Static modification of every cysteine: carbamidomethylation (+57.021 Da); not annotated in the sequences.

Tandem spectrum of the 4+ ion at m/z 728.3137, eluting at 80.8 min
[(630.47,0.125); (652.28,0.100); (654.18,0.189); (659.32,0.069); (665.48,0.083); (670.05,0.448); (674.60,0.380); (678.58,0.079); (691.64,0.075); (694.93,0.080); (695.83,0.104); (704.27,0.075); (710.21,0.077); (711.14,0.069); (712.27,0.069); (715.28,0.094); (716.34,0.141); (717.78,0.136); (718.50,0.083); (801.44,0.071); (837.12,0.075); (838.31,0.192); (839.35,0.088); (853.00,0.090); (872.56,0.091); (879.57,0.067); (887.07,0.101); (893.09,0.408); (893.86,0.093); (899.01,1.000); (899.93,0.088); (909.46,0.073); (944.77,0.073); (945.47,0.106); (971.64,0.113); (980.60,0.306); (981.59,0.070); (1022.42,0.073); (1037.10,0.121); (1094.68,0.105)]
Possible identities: {"SEPSS[Phospho]PDHGSSAIEQDLAALDAEM[Oxidation]TQK": 0.45, "S[Phospho]EPSSPDHGSSAIEQDLAALDAEM[Oxidation]TQK": 0.15, "SEPS[Phospho]SPDHGSSAIEQDLAALDAEM[Oxidation]TQK": 0.15, "SEPSSPDHGSS[Phospho]AIEQDLAALDAEM[Oxidation]TQK": 0.10}
Precursor neutral mass: 2909.226 Da
Labelled peaks (best match): 652.28 = y5, 838.31 = y7, 1022.42 = y9, 899.01 = y25^3, 853.00 = b16^2, 980.60 = b19^2, 1037.10 = b20^2, 1094.68 = b21^2, 971.64 = b19-18^2, 839.35 = y7 M+1

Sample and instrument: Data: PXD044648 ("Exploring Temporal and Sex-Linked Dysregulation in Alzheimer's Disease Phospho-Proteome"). The material is from Mus musculus. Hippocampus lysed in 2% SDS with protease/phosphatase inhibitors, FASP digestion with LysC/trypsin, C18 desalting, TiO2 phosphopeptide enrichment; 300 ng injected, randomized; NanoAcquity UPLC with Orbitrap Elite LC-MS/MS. Conditions of this sample: material: hippocampus; time: 9 months of age; extract: TiO2-enriched phosphopeptides. The digest was prepared with trypsin. The mass spectrometer used was LTQ Orbitrap Elite, with CID as the fragmentation method. Expect fragment mass errors of up to 0.5 m/z.